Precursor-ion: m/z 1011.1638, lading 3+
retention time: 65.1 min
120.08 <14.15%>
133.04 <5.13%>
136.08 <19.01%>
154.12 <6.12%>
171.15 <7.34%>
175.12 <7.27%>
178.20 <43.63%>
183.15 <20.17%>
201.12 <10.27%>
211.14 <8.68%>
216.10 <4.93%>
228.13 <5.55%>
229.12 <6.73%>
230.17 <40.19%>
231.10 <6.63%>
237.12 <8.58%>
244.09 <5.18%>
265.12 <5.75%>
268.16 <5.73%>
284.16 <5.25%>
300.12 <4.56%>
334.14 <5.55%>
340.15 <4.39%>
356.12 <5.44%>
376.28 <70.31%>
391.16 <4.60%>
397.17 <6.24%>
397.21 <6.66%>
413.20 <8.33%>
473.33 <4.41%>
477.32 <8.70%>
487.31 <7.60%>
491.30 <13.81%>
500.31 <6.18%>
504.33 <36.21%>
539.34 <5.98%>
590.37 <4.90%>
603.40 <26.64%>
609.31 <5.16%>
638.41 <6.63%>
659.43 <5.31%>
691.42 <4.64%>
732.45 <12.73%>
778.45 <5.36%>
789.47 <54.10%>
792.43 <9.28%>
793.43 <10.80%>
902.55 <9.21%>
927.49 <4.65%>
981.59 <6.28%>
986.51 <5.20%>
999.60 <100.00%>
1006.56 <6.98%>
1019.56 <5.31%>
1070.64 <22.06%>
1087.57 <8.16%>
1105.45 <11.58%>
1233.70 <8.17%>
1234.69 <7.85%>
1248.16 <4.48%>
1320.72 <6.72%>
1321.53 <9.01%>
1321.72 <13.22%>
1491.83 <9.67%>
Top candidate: VEGDTC[+57.0215]SLNEFSITGSTYAPIGEVQK[+229.1629] (strong)
Formula: C128[13C]4H208N31[15N]O47S
Calculated mass: 3030.4695 Da
Explained intensity: 69%
Backbone bonds with an ion: 11 of 25
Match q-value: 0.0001
Protein match: Sarcoplasmic/endoplasmic reticulum calcium ATPase 2 (Atp2a2, O55143)
Position in protein: 372-397
Species: Mus musculus
Observed mass: 3030.470 Da
Stretches of unproven order: V1-E2, G3-E10, F11-T17
Fragment ions: 376.28 [y1]; 504.33 [y2]; 603.40 [y3]; 732.45 [y4]; 789.47 [y5]; 902.55 [y6]; 999.60 [y7]; 500.31 [y7++]; 1070.64 [y8]; 1233.70 [y9]; 229.12 [b2]; 1105.45 [b10]; 487.31 [y2-NH3]; 981.59 [y7-H2O]; 491.30 [y7-H2O++]; 1321.53 [b12-H2O]; 201.12 [a2]; 183.15 [int. PI-CO]; 211.14 [int. PI]; 216.10 [int. NE-CO]; 228.13 [int. LN]; 237.12 [int. TY-CO]; 244.09 [int. NE]; 265.12 [int. TY]; 268.16 [int. PIG]; 391.16 [int. NEF]; 397.21 [int. PIGE]; 120.08 [F immonium]; 133.04 [C(cam) immonium]; 136.08 [Y immonium]; 230.17 [cleaved tag]

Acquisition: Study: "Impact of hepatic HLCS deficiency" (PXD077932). Taxon: Mus musculus. Sample details: run type: fraction series; material: liver; genotype: Hlcs floxed; time: 24 h fasted; tmt mix: eGFP-injected control and iCre-injected Hlcs liver knockout; fraction: 17. Digestion enzyme: trypsin. Peptides were fragmented with HCD and the spectra were recorded on Orbitrap Fusion Lumos.